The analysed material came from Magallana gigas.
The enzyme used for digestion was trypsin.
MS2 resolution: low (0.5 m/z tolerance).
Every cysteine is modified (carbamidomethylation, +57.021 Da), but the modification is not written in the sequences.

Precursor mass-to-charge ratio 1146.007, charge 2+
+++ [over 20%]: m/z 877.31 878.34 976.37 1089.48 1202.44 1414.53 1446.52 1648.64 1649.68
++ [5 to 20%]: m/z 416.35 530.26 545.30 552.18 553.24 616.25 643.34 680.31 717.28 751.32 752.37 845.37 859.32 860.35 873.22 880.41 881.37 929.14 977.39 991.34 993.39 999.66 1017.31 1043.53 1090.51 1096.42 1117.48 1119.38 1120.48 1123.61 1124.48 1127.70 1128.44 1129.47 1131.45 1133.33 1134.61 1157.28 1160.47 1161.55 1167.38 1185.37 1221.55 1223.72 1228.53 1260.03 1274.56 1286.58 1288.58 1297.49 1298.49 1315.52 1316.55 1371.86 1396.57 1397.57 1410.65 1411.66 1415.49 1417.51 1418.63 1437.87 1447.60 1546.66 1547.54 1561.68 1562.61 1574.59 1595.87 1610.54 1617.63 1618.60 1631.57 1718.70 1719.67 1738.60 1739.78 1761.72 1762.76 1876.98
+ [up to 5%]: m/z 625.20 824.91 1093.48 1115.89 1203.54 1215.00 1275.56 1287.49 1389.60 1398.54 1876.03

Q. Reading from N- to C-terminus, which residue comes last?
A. R, arginine.

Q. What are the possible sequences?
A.
1. GEDDIISDGDNALVCTAEGSPR, almost certain

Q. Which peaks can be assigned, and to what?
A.
ion	m/z
b5	530.26
y5	545.30
y6	616.25
b6-18	625.20
b6	643.34
y7	717.28
y16^2	824.91
b8	845.37
y8-18	859.32
y8-17	860.35
y8	877.31
y8 M+1	878.34
y9	976.37
y9 M+1	977.39
b10	1017.31
y10	1089.48
y10 M+1	1090.51
y21^2	1117.48
b11	1131.45
y11	1160.47
y11 M+1	1161.55
b12-17	1185.37
b12	1202.44
b12 M+1	1203.54
y12	1274.56
y12 M+1	1275.56
b13-18	1297.49
b13-17	1298.49
b13	1315.52
b13 M+1	1316.55
y13	1389.60
b14-18	1396.57
b14-17	1397.57
b14-17 M+1	1398.54
b14	1414.53
b14 M+1	1415.49
y14	1446.52
y14 M+1	1447.60
a15	1546.66
y15	1561.68
y15 M+1	1562.61
b15	1574.59
y16-17	1631.57
y16	1648.64
y16 M+1	1649.68
a17	1718.70
y17	1761.72
y17 M+1	1762.76

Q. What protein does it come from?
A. ATP-dependent (S)-NAD(P)H-hydrate dehydratase (A0A8W8LG65), residues 233 to 254.